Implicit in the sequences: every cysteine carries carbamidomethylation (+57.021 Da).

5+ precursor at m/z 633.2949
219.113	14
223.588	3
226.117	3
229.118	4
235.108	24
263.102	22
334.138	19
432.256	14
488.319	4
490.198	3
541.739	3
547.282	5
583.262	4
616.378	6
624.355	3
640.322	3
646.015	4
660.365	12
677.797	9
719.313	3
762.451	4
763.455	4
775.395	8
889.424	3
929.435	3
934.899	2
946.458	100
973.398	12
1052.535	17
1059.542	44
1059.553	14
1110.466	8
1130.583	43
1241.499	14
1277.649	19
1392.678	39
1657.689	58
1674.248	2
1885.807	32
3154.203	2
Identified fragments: 432.26 [y3]; 547.28 [y4]; 660.37 [y5]; 775.40 [y6]; 889.42 [y7]; 946.46 [y8]; 1059.54 [y9]; 1130.58 [y10]; 1277.65 [y11]; 1392.68 [y12]; 490.20 [b4]; 973.40 [b9]; 1110.47 [b10]; 1241.50 [b11]; 677.80 [b12^2]; 1657.69 [b15]; 1885.81 [b17]; 929.44 [y8-NH3]; 226.12 [b2-H2O]; 719.31 [b13-H2O^2]; 934.90 [b17-NH3^2]; 219.11 [int(FA)]; 229.12 [int(DL)]; 235.11 [int(DF-CO)]; 263.10 [int(DF)]; 334.14 [int(DFA)]
Peptide: KDMDSGTTHHMITSDLDFAIGNDIDREK - secure
Modifications: none
Formula: C131H208N38O49S2
Calculated mass: 3161.4394 Da
Precursor mass error: -0.4 ppm
Intensity explained: 88%
Bond coverage: 16 of 27
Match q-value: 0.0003
Protein: Small ribosomal subunit protein uS13 (rps13p, A0A060HPB0)
Protein positions: 85-112
Species: Nitrososphaera viennensis

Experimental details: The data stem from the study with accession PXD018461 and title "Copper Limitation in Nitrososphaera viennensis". The specimen is from Nitrososphaera viennensis EN76. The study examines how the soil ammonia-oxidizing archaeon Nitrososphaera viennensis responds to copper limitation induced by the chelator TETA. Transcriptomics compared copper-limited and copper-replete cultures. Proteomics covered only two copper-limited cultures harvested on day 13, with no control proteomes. The protease here was trypsin. Source instrument: Q Exactive Plus. The software merged each recognised isotope cluster into one peak at charge 1.